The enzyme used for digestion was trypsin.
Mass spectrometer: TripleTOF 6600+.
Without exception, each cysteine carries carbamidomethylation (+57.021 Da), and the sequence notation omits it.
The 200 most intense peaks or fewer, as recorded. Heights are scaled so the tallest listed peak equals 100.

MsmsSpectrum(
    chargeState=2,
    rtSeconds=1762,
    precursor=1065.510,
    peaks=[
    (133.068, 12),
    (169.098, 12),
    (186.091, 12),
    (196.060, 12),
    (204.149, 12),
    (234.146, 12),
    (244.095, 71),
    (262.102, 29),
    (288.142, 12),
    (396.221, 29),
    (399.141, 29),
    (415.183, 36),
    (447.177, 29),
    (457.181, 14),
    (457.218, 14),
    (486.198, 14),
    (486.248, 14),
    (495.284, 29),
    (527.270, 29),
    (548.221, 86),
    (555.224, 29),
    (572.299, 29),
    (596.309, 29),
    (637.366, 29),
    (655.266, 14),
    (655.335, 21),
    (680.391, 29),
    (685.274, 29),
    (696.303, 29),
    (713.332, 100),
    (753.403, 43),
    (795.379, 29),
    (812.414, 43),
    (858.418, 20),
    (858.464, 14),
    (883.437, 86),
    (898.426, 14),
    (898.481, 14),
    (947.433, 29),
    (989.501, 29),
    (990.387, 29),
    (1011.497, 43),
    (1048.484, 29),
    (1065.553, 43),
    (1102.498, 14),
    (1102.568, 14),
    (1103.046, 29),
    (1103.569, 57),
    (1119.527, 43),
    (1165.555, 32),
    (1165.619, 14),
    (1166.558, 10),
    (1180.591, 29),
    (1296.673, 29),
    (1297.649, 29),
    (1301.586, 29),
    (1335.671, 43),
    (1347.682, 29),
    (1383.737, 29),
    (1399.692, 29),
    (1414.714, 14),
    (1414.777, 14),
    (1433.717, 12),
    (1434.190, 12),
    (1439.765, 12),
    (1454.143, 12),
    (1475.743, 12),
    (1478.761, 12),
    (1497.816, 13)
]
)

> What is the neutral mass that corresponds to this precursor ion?
2129.005 Da, i.e. (m/z − 1.00728) × 2.

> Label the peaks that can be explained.
169.098 = AP internal, 244.095 = y2-18, 262.102 = y2, 396.221 = PANL internal, 447.177 = y4, 486.198 = b5, 548.221 = y5, 696.303 = b7-17, 713.332 = b7, 795.379 = b8-17, 883.437 = b9, 947.433 = y9, 1011.497 = b10, 1048.484 = y10, 1102.498 = y11-17, 1119.527 = y11, 1165.555 = b12-18, 1166.558 = b12-18 isotope, 1296.673 = b13, 1301.586 = y13-17, 1399.692 = y14-18

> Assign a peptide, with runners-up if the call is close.
MDAPANLVAQATLSAQTNAEN (confident, 99%)

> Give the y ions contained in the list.
y2, y4, y5, y9, y10 and y11.